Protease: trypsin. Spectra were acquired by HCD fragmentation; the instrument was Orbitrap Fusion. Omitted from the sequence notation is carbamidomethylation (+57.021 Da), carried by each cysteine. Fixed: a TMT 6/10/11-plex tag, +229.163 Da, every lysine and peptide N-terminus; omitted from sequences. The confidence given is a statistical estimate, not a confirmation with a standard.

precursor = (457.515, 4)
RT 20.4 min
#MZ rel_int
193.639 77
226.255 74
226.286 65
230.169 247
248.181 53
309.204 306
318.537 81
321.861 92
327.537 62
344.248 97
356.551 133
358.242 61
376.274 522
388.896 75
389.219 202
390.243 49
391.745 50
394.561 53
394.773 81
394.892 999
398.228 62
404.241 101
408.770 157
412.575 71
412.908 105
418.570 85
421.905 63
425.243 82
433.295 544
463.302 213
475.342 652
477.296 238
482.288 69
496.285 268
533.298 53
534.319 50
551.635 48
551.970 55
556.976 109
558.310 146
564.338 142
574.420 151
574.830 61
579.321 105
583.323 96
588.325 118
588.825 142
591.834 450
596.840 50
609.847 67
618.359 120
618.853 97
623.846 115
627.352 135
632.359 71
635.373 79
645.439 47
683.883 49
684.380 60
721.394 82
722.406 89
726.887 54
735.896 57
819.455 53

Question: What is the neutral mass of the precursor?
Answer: 1826.031 Da = 4 × (m/z − 1.00728).

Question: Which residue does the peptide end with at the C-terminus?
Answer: K, that is, lysine.

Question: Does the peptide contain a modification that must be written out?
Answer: No.

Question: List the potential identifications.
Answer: RPAGGRPSPSAMGK [99%]

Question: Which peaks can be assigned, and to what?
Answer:
- 376.274: y1
- 433.295: y2
- 564.338: y3
- 635.373: y4
- 722.406: y5
- 819.455: y6
- 721.394: y13^2
- 193.639: b1^2
- 596.840: b10^2
- 398.228: b10^3
- 632.359: b11^2
- 421.905: b11^3
- 404.241: b6-NH3^2
- 496.285: b8-NH3^2
- 588.325: b10-NH3^2
- 623.846: b11-NH3^2
- 230.169: tag ion
- 588.825: b10-NH3^2 M+1

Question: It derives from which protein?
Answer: La-related protein 4B (LARP4B, Q92615), residues 711 to 724.